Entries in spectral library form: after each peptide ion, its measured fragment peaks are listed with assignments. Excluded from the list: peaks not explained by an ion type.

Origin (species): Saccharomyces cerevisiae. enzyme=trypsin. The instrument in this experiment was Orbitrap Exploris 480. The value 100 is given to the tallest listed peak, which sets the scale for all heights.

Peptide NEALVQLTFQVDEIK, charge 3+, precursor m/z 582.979
101.0705	34	imm Q
102.0551	18	imm E
120.0809	100	imm F
129.1026	18	y1-H2O
147.1134	19	y1
216.0986	17	a2
226.0822	13	b2-H2O
228.1344	16	int VQ
244.0936	36	b2
260.1970	20	y2
315.1303	45	b3
428.2133	36	b4
504.2662	19	y4
527.2827	23	b5
603.3379	32	y5
655.3429	14	b6
714.3686	20	y6-NH3
731.3939	38	y6
878.4562	45	y7
979.5181	36	y8
Assignment confidence: confident, 99%

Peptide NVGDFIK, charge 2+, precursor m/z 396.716
120.0808	46	imm F
129.1023	24	y1-H2O
130.0863	25	y1-NH3
147.1129	45	y1
186.1237	100	a2
214.1191	9	b2
242.1871	3	y2-H2O
260.1969	25	y2
320.1241	42	int GDF
407.2647	17	y3
419.1934	3	int VGDF
433.2070	4	int GDFI
504.2811	2	y4-H2O
522.2921	7	y4
579.3132	85	y5
678.3797	10	y6
Assignment confidence: confident, 99%

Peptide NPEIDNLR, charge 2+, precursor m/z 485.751
175.1191	29	y1
195.0766	24	b2-NH3
212.1030	19	b2
324.1198	18	b3-NH3
341.1455	17	b3
402.2470	36	y3
428.7294	31	y7++
517.2730	100	y4
630.3570	95	y5
741.3900	32	y6-H2O
759.3994	57	y6
Assignment confidence: confident, 99%

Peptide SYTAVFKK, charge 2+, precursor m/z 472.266
120.0808	2	imm F
129.1022	27	y1-H2O
130.0867	4	y1-NH3
136.0757	18	imm Y
145.0978	3	int TA-CO
147.1128	9	y1
173.0920	7	int TA
223.1076	100	a2
251.1025	17	b2
275.2076	10	y2
276.1710	17	int FK
334.1410	4	b3-H2O
338.2126	4	y6-H2O++
347.2183	4	y6++
352.1497	3	b3
405.1784	4	b4-H2O
419.2300	4	int TAVF
419.7432	3	y7-H2O++
422.2752	15	y3
428.7520	3	y7++
463.2600	6	precursor-H2O++
504.2433	2	b5-H2O
521.3448	11	y4
592.3820	20	y5
693.4291	54	y6
856.4881	3	y7
Assignment confidence: confident, 99%